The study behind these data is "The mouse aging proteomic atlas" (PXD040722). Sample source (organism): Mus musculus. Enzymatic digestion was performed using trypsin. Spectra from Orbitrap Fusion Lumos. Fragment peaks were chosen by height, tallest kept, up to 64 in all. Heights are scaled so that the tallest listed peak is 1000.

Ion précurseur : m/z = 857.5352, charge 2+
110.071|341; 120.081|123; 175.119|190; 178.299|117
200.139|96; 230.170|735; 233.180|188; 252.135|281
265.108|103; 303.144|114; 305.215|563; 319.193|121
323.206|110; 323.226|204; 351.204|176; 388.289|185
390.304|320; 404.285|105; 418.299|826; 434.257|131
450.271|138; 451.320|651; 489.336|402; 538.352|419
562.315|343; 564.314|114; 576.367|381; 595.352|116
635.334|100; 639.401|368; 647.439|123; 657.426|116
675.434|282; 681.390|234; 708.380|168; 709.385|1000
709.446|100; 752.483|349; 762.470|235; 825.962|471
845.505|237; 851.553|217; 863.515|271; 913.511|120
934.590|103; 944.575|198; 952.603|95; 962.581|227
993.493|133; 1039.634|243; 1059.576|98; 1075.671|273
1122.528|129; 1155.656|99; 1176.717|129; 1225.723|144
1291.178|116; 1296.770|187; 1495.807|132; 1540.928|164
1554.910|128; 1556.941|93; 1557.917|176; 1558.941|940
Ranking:
#1 [+304.2071]-LASVSTVLTSK[+304.2071] (confidence 50%)
#2 [+304.2071]-IASVSTVLTSK[+304.2071] (confidence 50%)
Leucine and isoleucine cannot be told apart here.
Assignments for the leading candidate: cleaved tag at 305.215, a1 at 390.304, b1 at 418.299, y1 at 451.320, b2 at 489.336, y2 at 538.352, b3 at 576.367, y3 at 639.401, a4 at 647.439, b4-H2O at 657.426, b4 at 675.434, y4 at 752.483, b5 at 762.470, b6-H2O at 845.505, y5 at 851.553, b6 at 863.515, y6-H2O at 934.590, b7-H2O at 944.575, y6 at 952.603, b7 at 962.581, y7 at 1039.634, b8 at 1075.671, b9 at 1176.717, y9 at 1225.723, y10 at 1296.770